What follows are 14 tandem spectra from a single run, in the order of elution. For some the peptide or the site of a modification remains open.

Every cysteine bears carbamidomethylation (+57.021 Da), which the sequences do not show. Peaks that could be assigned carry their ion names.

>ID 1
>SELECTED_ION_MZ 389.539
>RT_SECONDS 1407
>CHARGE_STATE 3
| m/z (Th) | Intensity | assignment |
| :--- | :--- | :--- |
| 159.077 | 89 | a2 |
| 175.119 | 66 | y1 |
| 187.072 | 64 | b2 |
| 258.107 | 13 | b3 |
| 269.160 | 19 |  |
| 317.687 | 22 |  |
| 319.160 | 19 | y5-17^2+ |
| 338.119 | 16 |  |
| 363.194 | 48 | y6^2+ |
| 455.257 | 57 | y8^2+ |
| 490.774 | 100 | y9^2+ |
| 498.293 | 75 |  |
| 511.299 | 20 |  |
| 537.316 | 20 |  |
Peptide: DAAALAHEGRR
Est. probability: 0.90
Calculated monoisotopic mass: 1165.5952 Da | Source protein: Methyl-accepting chemotaxis protein McpN (mcpN, Q9I055) | Protein positions: 318-328 | Neutral mass: 1165.595 Da

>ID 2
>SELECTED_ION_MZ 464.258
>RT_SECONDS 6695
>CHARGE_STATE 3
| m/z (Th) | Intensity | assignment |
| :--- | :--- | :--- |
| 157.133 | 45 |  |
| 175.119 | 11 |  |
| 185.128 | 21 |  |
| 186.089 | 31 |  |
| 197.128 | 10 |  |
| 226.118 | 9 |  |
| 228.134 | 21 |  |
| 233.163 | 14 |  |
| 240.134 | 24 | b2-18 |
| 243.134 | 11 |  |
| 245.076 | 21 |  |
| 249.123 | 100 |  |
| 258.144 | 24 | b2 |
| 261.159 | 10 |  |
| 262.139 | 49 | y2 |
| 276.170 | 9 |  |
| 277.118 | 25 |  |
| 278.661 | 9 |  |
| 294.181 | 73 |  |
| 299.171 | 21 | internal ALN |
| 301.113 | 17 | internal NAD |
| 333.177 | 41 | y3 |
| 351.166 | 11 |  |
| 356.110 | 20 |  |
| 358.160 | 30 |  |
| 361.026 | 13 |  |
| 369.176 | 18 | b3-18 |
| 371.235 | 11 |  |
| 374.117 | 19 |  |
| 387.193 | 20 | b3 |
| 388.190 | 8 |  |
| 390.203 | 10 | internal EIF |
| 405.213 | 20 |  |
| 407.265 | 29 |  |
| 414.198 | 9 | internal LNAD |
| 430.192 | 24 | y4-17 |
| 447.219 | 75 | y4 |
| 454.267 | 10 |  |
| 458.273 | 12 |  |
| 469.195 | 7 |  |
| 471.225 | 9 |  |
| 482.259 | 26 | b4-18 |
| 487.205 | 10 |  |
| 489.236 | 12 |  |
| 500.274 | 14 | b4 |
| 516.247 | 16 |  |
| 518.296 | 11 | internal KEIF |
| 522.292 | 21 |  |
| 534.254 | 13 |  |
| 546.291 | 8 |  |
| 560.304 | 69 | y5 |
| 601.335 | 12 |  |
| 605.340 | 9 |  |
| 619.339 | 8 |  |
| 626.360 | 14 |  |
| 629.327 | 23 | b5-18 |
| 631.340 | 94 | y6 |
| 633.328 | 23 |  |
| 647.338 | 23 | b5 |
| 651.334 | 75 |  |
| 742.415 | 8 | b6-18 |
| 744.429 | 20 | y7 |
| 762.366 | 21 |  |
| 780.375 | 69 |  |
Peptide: EKEIFLALNADK
Est. probability: 0.99
Calculated monoisotopic mass: 1389.7504 Da | Source protein: Elongation factor Ts (tsf, O82851) | Protein positions: 196-207 | Neutral mass: 1389.752 Da

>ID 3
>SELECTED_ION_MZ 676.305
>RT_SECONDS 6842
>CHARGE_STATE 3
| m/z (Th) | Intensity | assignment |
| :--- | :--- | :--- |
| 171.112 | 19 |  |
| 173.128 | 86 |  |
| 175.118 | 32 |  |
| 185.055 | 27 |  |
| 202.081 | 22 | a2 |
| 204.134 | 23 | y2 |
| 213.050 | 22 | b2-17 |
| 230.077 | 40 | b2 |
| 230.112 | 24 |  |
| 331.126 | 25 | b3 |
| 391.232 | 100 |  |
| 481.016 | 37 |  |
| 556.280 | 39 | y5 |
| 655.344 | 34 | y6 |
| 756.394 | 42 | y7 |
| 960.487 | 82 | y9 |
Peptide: DNTESLEDYGFTVSHQGK
Est. probability: 0.90
Calculated monoisotopic mass: 2025.8916 Da | Source protein: Lipoprotein (PA3698, Q9HXU2) | Protein positions: 72-89 | Neutral mass: 2025.893 Da

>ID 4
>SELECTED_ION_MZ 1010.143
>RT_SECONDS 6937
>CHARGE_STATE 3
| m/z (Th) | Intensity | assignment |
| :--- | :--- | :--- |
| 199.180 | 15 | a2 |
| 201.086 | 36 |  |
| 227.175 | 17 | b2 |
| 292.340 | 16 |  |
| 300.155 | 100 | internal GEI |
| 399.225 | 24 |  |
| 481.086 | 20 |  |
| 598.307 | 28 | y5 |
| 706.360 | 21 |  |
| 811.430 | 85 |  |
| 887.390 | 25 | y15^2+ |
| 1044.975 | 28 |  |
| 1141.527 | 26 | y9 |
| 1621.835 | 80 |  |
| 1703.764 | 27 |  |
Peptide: LLSEGGGGTAVGANAAFGEIDYQHDGQTHR
Est. probability: 0.60
Neutral mass: 3027.407 Da

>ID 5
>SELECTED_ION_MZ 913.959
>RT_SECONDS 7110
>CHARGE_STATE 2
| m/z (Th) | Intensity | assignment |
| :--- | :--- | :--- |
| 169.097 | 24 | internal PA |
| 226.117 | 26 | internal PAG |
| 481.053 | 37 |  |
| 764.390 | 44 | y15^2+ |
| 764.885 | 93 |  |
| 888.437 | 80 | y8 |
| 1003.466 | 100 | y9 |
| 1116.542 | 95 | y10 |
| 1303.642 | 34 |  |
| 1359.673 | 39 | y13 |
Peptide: LGEPAGSVLDGNEVDNLK
Est. probability: 0.90
Calculated monoisotopic mass: 1825.9058 Da | Source protein: Probable chemotaxis transducer (PA4633, Q9HVF8) | Protein positions: 278-295 | Neutral mass: 1825.903 Da

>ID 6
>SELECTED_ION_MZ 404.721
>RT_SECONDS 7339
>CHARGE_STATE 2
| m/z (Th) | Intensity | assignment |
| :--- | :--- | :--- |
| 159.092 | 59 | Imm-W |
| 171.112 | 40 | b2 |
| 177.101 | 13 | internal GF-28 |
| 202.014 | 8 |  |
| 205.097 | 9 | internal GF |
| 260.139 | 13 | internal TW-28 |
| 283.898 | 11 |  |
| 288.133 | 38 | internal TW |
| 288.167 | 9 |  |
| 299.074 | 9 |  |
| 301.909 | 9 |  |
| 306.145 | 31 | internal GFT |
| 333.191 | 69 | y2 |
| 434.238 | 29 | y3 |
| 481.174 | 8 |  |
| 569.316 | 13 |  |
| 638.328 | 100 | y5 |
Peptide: GLGFTWK
Est. probability: 0.95
Calculated monoisotopic mass: 807.4279 Da | Source protein: Anaerobically-induced outer membrane porin OprE (oprE, G3XDA5) | Protein positions: 420-426 | Neutral mass: 807.427 Da

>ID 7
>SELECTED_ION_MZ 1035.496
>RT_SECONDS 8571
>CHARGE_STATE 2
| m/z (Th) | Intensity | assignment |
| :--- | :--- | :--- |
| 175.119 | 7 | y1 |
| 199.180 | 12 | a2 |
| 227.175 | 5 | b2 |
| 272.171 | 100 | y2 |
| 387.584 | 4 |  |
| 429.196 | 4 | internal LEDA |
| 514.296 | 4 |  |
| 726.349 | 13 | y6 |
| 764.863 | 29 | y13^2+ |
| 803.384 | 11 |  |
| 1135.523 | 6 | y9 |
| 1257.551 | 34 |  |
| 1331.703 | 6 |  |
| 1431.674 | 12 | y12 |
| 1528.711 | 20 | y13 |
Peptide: LLEDAPPAQFFDNPQDPR
Est. probability: 0.90
Calculated monoisotopic mass: 2068.9854 Da | Source protein: Probable ATP-binding component of ABC transporter (PA5074, Q9HUA9) | Protein positions: 218-235 | Neutral mass: 2068.977 Da

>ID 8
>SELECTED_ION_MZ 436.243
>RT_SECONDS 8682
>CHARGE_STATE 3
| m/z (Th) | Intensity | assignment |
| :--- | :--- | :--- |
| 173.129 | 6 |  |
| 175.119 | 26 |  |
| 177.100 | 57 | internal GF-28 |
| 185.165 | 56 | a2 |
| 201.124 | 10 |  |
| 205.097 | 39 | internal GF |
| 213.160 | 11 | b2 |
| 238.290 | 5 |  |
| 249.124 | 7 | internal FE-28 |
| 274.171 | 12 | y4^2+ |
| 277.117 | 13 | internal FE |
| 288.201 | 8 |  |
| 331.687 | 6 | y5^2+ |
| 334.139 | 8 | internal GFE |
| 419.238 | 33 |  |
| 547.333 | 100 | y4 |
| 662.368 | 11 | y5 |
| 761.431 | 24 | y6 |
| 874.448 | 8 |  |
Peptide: VLGFEVDPFRK
Est. probability: 0.90
Calculated monoisotopic mass: 1305.7081 Da | Source protein: 3-isopropylmalate dehydratase small subunit (leuD, Q9HZA4) | Protein positions: 166-176 | Neutral mass: 1305.707 Da

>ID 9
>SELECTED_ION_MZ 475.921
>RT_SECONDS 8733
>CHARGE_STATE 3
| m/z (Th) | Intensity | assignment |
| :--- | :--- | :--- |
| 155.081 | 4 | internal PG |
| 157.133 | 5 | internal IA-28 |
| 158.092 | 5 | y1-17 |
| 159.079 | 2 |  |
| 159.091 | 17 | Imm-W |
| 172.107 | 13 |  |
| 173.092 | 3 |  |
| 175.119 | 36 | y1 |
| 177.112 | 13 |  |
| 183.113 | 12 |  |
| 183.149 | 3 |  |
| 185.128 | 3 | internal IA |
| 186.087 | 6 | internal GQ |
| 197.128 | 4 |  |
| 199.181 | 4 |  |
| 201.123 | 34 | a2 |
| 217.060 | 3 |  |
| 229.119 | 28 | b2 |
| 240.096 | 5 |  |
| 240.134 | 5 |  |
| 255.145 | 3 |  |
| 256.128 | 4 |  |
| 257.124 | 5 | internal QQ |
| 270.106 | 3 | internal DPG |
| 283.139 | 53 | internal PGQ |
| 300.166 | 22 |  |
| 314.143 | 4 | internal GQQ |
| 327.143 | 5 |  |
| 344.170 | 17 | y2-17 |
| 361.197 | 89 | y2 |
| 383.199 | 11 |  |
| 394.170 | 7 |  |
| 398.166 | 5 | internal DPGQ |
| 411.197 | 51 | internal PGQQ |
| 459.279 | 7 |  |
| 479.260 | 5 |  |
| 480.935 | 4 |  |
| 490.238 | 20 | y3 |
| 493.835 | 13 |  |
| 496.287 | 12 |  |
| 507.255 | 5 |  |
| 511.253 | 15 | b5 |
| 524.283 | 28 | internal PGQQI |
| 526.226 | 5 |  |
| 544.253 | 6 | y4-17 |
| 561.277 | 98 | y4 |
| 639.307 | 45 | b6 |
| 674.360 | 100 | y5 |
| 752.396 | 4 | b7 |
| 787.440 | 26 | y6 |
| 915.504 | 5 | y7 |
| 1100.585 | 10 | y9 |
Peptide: IDPGQQIIAEWR
Est. probability: 0.99
Calculated monoisotopic mass: 1424.7412 Da | Source protein: Ubiquinol-cytochrome c reductase iron-sulfur subunit (PA4431, Q9HVY4) | Protein positions: 57-68 | Neutral mass: 1424.741 Da

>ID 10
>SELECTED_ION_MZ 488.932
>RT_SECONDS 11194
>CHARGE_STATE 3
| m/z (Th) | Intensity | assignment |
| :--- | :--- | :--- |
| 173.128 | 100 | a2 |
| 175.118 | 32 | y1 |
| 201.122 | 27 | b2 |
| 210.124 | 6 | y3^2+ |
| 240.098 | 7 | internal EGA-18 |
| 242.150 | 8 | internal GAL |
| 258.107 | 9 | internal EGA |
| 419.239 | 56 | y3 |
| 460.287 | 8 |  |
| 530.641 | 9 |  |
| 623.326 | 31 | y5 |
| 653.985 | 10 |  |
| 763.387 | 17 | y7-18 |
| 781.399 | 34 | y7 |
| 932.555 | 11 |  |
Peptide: SLEGALLGTGFPFR
Est. probability: 0.90
Calculated monoisotopic mass: 1463.7773 Da | Source protein: Nus factor SuhB (suhB, Q9HXI4) | Protein positions: 149-162 | Neutral mass: 1463.774 Da

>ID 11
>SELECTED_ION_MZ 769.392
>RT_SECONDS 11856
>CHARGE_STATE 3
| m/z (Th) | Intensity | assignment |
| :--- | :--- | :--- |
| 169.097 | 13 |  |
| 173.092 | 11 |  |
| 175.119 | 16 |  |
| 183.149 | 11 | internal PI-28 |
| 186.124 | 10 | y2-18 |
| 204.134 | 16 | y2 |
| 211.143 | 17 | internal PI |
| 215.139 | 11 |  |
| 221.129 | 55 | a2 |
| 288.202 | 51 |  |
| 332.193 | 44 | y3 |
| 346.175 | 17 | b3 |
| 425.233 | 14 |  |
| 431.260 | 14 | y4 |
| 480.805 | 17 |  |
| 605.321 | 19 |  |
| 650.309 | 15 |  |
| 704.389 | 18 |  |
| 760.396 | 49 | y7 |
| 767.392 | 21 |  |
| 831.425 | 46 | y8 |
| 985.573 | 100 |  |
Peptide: TFPIVDAEAAFEALASNQVQGK
Est. probability: 0.90
Calculated monoisotopic mass: 2305.1590 Da | Source protein: Probable oxidoreductase (PA3256, Q9HYY4) | Protein positions: 289-310 | Neutral mass: 2305.154 Da

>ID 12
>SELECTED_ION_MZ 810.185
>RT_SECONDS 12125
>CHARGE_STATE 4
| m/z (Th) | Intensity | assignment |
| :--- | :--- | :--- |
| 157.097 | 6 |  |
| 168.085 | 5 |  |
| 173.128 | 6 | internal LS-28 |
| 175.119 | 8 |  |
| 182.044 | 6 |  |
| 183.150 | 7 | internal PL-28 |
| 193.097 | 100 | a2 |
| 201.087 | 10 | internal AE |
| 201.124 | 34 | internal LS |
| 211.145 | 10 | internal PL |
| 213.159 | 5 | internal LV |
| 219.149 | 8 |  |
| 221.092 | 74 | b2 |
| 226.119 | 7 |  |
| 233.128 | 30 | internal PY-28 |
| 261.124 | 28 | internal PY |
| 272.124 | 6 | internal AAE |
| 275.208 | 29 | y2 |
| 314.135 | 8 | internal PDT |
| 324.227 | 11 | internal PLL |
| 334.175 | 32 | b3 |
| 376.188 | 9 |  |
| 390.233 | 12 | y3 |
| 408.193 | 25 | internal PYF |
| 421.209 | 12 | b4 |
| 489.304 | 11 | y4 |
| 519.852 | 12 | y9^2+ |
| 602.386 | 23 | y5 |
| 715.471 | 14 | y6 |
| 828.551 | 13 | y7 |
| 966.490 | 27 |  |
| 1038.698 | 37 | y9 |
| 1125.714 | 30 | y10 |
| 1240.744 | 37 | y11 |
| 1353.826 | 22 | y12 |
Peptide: GYLSPYFVNKPDTMAAELDSPLLLLVDKK
Est. probability: 0.90
Calculated monoisotopic mass: 3236.7043 Da | Source protein: Chaperonin GroEL (groEL, P30718) | Protein positions: 198-226 | Neutral mass: 3236.711 Da

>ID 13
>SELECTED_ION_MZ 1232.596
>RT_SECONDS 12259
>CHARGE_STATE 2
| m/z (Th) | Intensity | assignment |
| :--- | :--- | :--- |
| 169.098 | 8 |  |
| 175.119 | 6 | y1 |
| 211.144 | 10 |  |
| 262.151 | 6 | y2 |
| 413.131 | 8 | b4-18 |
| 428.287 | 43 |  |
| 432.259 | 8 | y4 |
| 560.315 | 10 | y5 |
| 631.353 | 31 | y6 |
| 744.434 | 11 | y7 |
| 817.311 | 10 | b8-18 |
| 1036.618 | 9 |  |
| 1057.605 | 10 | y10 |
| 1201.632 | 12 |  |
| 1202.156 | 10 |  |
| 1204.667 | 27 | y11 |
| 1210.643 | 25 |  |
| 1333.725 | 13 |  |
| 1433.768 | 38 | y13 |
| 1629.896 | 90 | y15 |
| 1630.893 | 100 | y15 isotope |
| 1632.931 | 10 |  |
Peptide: EGEDLGSM[Oxidation]PVTQFAELLAQAVSR
Est. probability: 0.90
Calculated monoisotopic mass: 2463.1952 Da | Source protein: Threonine--tRNA ligase (thrS, Q9I099) | Protein positions: 611-633 | Neutral mass: 2463.177 Da

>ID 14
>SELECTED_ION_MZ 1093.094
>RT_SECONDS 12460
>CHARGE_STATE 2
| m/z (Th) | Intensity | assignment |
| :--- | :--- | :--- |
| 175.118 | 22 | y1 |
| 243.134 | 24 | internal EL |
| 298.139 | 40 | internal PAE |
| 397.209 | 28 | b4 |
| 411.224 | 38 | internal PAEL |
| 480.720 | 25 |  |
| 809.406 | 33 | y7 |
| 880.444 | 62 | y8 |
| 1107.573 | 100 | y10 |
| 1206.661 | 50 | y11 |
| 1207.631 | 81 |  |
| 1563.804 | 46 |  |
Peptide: VPAELLENLVNLAGETSIFR
Est. probability: 0.90
Calculated monoisotopic mass: 2184.1790 Da | Source protein: Chemotaxis protein CheA (chpA, Q9I696) | Protein positions: 1856-1875 | Neutral mass: 2184.173 Da

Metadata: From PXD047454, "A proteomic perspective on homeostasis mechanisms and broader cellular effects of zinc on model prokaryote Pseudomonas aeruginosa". The material is from Pseudomonas aeruginosa PAO1. Proteomic study of how zinc availability affects Pseudomonas aeruginosa, comparing cultures grown in M9 minimal medium with or without 14.2 µM added Zn2+. Strain MPAO1 and a cntM knockout unable to make the zinc-complexing metabolite pseudopaline were used, with biological triplicates analysed by both DDA and DIA. Recorded for this sample: material: cells; medium: M9 minimal medium; time: 16 h (mid-log phase). The peptides come from proteins digested with trypsin. Instrument | Q Exactive.